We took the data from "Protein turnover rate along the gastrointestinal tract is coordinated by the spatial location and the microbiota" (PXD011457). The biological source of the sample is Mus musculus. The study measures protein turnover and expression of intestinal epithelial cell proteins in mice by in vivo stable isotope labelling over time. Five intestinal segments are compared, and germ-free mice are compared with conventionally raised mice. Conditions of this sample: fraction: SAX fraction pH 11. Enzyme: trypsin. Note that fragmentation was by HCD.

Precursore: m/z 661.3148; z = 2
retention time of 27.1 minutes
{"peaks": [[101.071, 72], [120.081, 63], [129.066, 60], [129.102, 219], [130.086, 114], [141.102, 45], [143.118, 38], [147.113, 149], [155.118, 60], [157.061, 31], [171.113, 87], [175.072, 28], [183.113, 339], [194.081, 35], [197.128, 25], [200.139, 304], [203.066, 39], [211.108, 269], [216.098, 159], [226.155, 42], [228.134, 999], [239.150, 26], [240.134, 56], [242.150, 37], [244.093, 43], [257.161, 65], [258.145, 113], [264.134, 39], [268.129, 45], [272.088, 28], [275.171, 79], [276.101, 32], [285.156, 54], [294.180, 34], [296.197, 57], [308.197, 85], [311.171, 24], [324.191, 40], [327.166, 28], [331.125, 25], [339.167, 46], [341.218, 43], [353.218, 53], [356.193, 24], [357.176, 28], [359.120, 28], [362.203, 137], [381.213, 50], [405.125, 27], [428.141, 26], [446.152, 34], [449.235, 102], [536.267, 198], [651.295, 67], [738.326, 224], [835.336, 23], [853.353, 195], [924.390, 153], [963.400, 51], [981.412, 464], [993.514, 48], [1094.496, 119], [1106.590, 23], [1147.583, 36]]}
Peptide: LNLGADSDSSSQK
Confidence in the match: 99%
PTMs: none; Formula: C52H88N16O24; Explained intensity: 78%; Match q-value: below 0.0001; Protein match: Serine/threonine-protein kinase N1 (Pkn1, P70268); Position in protein: 556-568; Organism: Mus musculus; Order not shown by the fragments: L1-N2
Ion assignments:
101.071  imm(Q)
129.066  internal GA
129.102  y1-H2O
130.086  y1-NH3
143.118  internal LG-CO
147.113  y1
157.061  internal SS-H2O
171.113  internal LG
175.072  internal SS
200.139  a2
203.066  internal DS
211.108  b2-NH3
216.098  internal SQ
228.134  b2
242.150  internal LGA
244.093  internal GAD
257.161  y2-H2O
258.145  y2-NH3
275.171  y2
285.156  internal NLG
324.191  b3-NH3
331.125  internal GADS
341.218  b3
356.193  internal NLGA
357.176  internal LGAD
362.203  y3
381.213  b4-NH3
405.125  internal DSDS
449.235  y4
536.267  y5
651.295  y6
738.326  y7
835.336  y8-H2O
853.353  y8
924.390  y9
963.400  y10-H2O
981.412  y10
1094.496  y11